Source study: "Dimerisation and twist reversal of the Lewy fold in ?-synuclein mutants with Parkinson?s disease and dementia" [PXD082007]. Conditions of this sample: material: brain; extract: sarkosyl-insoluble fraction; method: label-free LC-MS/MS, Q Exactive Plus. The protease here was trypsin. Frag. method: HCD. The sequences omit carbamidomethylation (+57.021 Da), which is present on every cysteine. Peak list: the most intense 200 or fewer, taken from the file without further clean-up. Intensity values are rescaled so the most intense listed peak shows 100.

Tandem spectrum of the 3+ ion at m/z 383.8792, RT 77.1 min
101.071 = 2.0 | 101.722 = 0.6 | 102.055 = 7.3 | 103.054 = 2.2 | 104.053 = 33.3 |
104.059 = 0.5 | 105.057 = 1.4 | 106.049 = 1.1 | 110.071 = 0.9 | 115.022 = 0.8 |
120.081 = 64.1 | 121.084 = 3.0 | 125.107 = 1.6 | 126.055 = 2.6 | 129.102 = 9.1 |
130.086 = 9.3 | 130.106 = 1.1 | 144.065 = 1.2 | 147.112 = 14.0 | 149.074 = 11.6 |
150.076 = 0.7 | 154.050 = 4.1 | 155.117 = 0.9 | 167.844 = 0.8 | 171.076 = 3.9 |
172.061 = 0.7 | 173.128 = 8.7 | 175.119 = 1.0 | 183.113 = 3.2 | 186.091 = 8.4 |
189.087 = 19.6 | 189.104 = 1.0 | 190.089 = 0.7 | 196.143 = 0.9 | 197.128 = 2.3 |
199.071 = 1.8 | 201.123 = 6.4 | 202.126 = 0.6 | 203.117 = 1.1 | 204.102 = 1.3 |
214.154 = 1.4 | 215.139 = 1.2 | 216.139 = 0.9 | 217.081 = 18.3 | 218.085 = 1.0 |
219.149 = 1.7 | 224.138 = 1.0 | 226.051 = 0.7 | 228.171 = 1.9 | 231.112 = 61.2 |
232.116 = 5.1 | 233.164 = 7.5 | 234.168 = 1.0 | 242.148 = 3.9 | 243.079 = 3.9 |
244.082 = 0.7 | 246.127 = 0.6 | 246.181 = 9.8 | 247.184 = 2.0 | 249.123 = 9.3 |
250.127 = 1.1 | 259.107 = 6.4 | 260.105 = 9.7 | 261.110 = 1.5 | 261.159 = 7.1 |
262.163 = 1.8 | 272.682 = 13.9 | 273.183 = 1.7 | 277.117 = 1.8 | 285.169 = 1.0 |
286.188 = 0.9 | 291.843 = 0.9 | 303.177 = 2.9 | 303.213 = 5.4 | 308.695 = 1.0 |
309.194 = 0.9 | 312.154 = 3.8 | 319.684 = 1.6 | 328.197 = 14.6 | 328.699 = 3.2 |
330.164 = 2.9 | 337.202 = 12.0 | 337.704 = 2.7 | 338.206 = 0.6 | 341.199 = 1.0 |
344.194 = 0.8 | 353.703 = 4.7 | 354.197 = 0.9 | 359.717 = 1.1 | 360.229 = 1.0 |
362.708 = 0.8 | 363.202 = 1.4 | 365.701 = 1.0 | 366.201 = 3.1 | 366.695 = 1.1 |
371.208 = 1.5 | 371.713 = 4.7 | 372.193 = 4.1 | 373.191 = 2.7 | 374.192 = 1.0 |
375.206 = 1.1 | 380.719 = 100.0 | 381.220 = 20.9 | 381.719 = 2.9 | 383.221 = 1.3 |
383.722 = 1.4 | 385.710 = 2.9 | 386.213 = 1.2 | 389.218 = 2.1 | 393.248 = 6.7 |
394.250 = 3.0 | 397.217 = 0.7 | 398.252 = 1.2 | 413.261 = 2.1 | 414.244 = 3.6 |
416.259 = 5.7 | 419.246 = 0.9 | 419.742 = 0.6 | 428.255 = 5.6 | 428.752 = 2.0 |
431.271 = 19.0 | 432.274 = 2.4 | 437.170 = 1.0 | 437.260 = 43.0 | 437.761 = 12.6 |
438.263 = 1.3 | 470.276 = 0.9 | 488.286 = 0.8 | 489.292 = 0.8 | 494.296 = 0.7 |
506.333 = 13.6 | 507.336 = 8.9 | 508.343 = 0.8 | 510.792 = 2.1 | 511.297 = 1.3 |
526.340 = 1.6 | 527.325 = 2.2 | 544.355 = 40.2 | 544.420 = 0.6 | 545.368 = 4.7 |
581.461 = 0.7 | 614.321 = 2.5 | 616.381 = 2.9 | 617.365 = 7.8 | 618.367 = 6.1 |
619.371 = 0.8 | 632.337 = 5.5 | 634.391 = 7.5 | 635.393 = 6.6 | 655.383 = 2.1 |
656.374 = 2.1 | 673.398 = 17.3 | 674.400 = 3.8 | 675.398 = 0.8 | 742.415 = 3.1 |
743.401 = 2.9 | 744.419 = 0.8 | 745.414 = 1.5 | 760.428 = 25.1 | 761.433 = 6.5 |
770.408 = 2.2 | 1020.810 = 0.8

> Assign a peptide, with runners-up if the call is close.
- EFLSELQRK 99%

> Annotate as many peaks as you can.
[(101.071, "Imm-Q"), (102.055, "a1"), (120.081, "Imm-F"), (121.084, "Imm-F M+1"), (129.102, "y1-H2O"), (130.086, "y1-NH3"), (130.106, "y1-H2O M+1"), (147.112, "y1"), (173.128, "LS-CO internal"), (183.113, "LS-H2O internal"), (189.087, "SE-CO internal"), (190.089, "SE-CO internal M+1"), (199.071, "SE-H2O internal"), (201.123, "LS internal"), (202.126, "LS internal M+1"), (214.154, "LQ-CO internal"), (216.139, "y3^2"), (217.081, "SE internal"), (218.085, "SE internal M+1"), (233.164, "FL-CO internal"), (234.168, "FL-CO internal M+1"), (242.148, "LQ internal"), (249.123, "a2"), (250.127, "a2 M+1"), (259.107, "b2-H2O"), (261.159, "FL internal"), (262.163, "FL internal M+1"), (272.682, "y4^2"), (273.183, "y4^2 M+1"), (277.117, "b2"), (286.188, "y2-NH3"), (291.843, "y7^3"), (303.213, "y2"), (312.154, "LSE-H2O internal"), (328.197, "y5-H2O^2"), (328.699, "y5-H2O^2 M+1"), (330.164, "LSE internal"), (337.202, "y5^2"), (337.704, "y5^2 M+1"), (338.206, "y5^2 M+2"), (371.713, "y6-H2O^2"), (372.193, "b3-H2O"), (380.719, "y6^2"), (381.220, "y6^2 M+1"), (381.719, "y6^2 M+2"), (398.252, "LQR internal"), (413.261, "y3-H2O"), (414.244, "y3-NH3"), (428.255, "y7-H2O^2"), (431.271, "y3"), (432.274, "y3 M+1"), (437.260, "y7^2"), (437.761, "y7^2 M+1"), (438.263, "y7^2 M+2"), (510.792, "y8^2"), (511.297, "y8^2 M+1"), (527.325, "y4-NH3"), (544.355, "y4"), (655.383, "y5-H2O"), (656.374, "y5-NH3"), (673.398, "y5"), (674.400, "y5 M+1"), (675.398, "y5 M+2"), (742.415, "y6-H2O"), (743.401, "y6-NH3"), (760.428, "y6"), (761.433, "y6 M+1")]